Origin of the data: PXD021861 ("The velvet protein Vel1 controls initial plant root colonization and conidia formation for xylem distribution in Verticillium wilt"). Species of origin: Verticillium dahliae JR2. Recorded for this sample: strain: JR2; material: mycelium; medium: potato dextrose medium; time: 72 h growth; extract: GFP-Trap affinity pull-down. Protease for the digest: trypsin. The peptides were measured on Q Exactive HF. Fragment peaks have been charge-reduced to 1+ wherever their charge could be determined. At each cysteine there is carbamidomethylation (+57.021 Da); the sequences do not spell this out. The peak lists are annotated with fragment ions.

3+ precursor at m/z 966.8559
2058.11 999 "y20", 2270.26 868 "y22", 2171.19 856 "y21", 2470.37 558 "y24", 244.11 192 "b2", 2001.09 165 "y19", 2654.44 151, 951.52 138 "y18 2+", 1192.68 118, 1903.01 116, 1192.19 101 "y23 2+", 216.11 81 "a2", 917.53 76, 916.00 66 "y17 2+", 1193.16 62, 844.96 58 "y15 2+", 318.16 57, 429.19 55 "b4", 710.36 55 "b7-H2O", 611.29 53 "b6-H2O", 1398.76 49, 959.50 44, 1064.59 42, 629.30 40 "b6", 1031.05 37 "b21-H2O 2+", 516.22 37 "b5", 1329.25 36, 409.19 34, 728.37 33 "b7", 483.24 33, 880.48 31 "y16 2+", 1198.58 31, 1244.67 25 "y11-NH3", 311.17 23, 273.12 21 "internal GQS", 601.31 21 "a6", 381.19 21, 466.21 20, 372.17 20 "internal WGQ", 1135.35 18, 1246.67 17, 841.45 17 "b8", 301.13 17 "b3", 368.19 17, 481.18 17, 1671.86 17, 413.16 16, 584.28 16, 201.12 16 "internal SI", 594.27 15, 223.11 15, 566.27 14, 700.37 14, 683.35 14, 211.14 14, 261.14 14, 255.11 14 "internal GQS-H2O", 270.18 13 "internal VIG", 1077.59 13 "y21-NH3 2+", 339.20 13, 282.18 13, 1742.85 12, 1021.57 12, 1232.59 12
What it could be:
1. GWGQSIVIGVAAAGQEISTRPFQLVTGR | 0.90
Modifications: none
Molecular formula: C129H208N38O38
Precursor error: -1.8 ppm
Explained intensity: 79%
Bond coverage: 12 of 27
Protein: S-(hydroxymethyl)glutathione dehydrogenase (BJF96_g2652, A0A2J8FS23)
Residues: 290-317
Precursor neutral mass: 2897.546 Da